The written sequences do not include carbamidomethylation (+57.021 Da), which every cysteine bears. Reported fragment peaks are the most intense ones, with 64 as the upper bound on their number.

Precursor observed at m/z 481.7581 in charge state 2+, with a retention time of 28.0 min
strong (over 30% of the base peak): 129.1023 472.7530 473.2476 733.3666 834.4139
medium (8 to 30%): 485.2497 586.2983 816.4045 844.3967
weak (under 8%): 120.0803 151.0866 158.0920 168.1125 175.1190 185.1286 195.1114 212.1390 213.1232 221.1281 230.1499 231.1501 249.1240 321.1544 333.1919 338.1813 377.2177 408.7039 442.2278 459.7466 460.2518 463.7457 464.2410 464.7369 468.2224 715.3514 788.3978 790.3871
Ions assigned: 175.1190: y1 | 338.1813: y2 | 485.2497: y3 | 586.2983: y4 | 733.3666: y5 | 834.4139: y6 | 230.1499: b2 | 377.2177: b3 | 788.3978: b6 | 158.0920: y1-NH3 | 321.1544: y2-NH3 | 468.2224: y3-NH3 | 715.3514: y5-H2O | 816.4045: y6-H2O | 408.7039: y6-H2O^2 | 212.1390: b2-H2O | 213.1232: b2-NH3 | 460.2518: b4-H2O | 472.7530: parent-H2O^2 | 473.2476: parent-NH3^2 | 221.1281: TF-CO internal | 249.1240: TF internal | 120.0803: immonium F
Candidate sequences: {"KTFTFYR": "99%"}
Theoretical neutral mass: 961.5022 Da
Precursor error: -0.5 ppm
Measured neutral mass: 961.502 Da
Order not fixed by the main ion series: none

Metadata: Experimental condition: run type: standard. Peptides were fragmented with HCD. These are synthetic peptides, not a digest.